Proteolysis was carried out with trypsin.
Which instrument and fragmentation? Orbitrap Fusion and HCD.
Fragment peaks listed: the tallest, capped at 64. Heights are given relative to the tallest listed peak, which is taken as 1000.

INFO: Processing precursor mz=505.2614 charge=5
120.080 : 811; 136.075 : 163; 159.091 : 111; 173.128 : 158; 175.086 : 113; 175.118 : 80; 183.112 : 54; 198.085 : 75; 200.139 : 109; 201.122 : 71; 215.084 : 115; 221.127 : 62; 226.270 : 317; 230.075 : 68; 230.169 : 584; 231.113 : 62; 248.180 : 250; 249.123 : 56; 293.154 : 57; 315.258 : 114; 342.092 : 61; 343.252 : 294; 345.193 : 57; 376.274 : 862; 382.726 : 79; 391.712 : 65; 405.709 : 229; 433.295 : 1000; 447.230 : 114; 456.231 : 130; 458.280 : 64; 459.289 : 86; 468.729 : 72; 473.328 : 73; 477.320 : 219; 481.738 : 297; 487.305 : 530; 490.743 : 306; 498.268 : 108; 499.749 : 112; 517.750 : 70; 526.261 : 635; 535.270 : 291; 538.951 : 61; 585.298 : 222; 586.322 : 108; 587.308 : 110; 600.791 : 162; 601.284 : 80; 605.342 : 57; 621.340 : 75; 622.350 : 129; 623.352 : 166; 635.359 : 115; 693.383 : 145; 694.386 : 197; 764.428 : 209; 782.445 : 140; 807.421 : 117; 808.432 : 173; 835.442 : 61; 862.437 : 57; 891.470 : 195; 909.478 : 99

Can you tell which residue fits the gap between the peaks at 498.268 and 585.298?
Taking the difference yields 87.030, in agreement with serine (S), residue mass 87.032.

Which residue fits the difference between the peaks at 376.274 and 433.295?
The gap amounts to 57.021; the matching residue is glycine (G) at residue mass 57.021.

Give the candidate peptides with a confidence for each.
1. [TMT6plex]-MHSPQTSAMLFTVDNEAGK[TMT6plex], near certain, 99%

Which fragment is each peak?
{"immonium F": 120.080, "int TV-CO": 173.128, "int TV-H2O": 183.112, "int TV": 201.122, "int FT-CO": 221.127, "int DN": 230.075, "whole tag": 230.169, "int FT-H2O": 231.113, "int FT": 249.123, "b3 2+": 293.154, "y1": 376.274, "b5 2+": 405.709, "y2": 433.295, "b6-H2O 2+": 447.230, "b6 2+": 456.231, "y3-NH3": 487.305, "b7-H2O 2+": 490.743, "b2": 498.268, "b7 2+": 499.749, "b8-H2O 2+": 526.261, "b8 2+": 535.270, "b3": 585.298, "b9 2+": 600.791, "y6": 862.437}

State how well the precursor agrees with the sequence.
Expected m/z 505.2615; deviation -0.2 ppm.